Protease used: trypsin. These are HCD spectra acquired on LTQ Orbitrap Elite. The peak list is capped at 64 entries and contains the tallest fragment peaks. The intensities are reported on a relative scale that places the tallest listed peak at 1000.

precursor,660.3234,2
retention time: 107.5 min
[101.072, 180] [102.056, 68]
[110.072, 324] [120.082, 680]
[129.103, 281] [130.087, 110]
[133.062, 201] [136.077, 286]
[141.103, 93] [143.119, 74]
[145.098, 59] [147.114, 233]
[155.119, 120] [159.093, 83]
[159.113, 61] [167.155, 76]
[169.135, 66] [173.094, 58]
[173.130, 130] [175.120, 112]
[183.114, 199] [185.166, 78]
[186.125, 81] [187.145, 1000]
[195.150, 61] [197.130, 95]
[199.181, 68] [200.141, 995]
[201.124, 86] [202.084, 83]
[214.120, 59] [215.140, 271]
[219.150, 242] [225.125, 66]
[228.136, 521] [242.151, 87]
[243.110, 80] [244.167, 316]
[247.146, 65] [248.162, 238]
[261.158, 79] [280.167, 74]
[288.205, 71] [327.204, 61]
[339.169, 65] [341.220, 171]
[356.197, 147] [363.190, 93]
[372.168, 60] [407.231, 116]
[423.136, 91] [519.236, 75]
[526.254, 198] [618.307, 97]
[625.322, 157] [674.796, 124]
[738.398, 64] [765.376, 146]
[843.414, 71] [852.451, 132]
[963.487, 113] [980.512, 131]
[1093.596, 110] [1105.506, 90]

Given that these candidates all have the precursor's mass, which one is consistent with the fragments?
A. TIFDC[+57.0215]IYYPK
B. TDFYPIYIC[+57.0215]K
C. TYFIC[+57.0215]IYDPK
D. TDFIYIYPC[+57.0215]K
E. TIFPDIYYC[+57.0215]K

Candidate A, TIFDC[+57.0215]IYYPK. How many b and y ions match? 6 for A, 1 for B, 2 for C, 2 for D and 3 for E.

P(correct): 99%
Peak annotations: 187.145 is a2 | 120.082 is immonium F | 244.167 is y2 | 136.077 is immonium Y | 129.103 is y1-18 | 215.140 is b2 | 147.114 is y1 | 407.231 is y3 | 130.087 is y1-17 | 197.130 is b2-18 | 423.136 is internal FDC[+57.0215] | 1105.506 is y8 | 843.414 is y6
Likely co-fragmented peptide: NLIQNIVYDTK [z=2] - 228.136 is b2 | 248.162 is y2 | 341.220 is b3 | 363.190 is y3 | 526.254 is y4 | 625.322 is y5 | 852.451 is y7 | 980.512 is y8 | 1093.596 is y9